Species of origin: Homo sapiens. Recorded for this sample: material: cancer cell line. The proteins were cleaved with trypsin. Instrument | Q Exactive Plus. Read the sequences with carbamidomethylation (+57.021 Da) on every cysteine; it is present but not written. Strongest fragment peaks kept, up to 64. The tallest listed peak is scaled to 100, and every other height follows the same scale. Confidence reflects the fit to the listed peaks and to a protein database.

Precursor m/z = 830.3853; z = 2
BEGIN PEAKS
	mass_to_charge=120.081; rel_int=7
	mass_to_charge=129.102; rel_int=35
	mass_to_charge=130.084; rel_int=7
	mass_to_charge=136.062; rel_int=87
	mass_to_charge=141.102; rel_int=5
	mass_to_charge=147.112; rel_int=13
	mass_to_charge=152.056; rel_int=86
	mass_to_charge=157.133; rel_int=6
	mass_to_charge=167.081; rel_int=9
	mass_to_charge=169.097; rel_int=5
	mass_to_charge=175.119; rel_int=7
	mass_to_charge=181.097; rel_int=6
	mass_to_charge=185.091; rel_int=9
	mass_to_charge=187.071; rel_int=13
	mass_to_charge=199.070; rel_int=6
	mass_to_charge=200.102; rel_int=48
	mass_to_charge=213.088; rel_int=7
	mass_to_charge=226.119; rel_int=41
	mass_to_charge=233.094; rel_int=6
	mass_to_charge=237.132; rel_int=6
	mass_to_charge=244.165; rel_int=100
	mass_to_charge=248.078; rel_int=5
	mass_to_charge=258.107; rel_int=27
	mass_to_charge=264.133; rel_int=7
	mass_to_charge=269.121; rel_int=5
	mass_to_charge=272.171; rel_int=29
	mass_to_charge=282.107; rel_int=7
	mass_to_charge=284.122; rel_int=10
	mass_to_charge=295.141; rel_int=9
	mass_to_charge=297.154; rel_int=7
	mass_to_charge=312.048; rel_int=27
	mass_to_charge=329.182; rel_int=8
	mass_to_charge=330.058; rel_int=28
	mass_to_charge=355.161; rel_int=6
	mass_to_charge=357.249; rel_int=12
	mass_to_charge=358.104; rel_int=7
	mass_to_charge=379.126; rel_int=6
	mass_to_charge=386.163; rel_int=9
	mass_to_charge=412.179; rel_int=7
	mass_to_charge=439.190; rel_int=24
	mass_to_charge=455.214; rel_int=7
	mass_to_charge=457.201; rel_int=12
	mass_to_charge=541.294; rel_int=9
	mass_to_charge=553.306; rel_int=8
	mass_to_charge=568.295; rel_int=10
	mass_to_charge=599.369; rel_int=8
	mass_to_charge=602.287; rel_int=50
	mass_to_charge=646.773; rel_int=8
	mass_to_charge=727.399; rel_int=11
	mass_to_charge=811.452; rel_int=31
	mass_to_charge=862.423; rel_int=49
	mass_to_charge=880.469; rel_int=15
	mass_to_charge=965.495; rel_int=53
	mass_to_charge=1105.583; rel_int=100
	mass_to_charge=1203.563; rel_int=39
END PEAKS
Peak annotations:
- 147.112: y1
- 244.165: y2
- 357.249: y3
- 599.369: y5
- 811.452: y7
- 1203.563: y10
- 602.287: y10^2
- 200.102: b3
- 457.201: b6
- 129.102: y1-H2O
- 130.084: y1-NH3
- 880.469: y8-H3PO4
- 1105.583: y10-H3PO4
- 439.190: b6-H2O
- 185.091: PD-CO internal
- 187.071: GE internal
- 213.088: PD internal
- 226.119: PQ internal
- 258.107: AGE internal
- 284.122: GEP internal
- 355.161: EPQ internal
- 412.179: GEPQ internal
- 455.214: PDEL internal
- 568.295: PDELL internal
Top hit: AAGAGEPQS(ph)PDELLPK
Probability: 99%
Modified residues: phosphorylation on S9
Explained intensity: 54%
Bonds covered: 7 of 15
From protein: Mitochondrial import receptor subunit TOM22 homolog (TOMM22, Q9NS69)
Protein positions: 7-22
Precursor neutral mass: 1658.756 Da